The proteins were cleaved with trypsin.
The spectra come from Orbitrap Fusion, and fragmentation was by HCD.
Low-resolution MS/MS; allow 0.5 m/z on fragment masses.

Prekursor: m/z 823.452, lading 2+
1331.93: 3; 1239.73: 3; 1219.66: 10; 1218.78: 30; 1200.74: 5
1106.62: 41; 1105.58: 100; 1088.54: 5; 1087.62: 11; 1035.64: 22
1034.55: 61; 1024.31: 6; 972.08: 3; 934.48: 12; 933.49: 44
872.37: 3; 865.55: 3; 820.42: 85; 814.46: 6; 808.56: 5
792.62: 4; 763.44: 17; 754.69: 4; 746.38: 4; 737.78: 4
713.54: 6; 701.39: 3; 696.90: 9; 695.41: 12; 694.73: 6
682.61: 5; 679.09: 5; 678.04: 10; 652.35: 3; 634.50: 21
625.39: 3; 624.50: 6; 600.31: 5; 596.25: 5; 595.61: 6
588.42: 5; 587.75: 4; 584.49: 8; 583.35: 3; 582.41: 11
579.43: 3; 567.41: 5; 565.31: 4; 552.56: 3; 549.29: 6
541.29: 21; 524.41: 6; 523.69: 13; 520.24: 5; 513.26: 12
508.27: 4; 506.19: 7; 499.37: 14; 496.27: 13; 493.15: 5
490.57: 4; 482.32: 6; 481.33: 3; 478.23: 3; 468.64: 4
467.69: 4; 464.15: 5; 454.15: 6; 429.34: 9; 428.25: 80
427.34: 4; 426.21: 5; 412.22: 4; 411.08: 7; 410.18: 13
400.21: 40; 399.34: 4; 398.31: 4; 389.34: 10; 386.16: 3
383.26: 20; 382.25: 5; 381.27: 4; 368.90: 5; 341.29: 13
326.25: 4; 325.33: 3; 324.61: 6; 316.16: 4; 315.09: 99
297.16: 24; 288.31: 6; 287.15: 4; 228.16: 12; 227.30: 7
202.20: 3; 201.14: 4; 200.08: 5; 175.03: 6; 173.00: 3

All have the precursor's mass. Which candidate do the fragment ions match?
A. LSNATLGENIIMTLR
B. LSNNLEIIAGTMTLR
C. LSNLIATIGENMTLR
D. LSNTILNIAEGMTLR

C; LSNLIATIGENMTLR. Matches (b and y ions) = 11 for A, 10 for B, 19 for C and 7 for D.

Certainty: almost certain, 99%
Annotation: 201.14 = b2, 287.15 = a3, 288.31 = y2, 297.16 = b3-H2O, 315.09 = b3, 389.34 = y3, 400.21 = a4, 410.18 = b4-H2O, 428.25 = b4, 429.34 = b4 iso1, 513.26 = a5, 520.24 = y4, 524.41 = b5-NH3, 541.29 = b5, 584.49 = a6, 634.50 = y5, 695.41 = b7-H2O, 713.54 = b7, 746.38 = y6-NH3, 763.44 = y6, 808.56 = b8-H2O, 820.42 = y7, 865.55 = b9-H2O, 933.49 = y8, 934.48 = y8 iso1, 1034.55 = y9, 1035.64 = y9 iso1, 1087.62 = y10-H2O, 1105.58 = y10, 1106.62 = y10 iso1, 1200.74 = y11-H2O, 1218.78 = y11, 1219.66 = y11 iso1, 1239.73 = b12-H2O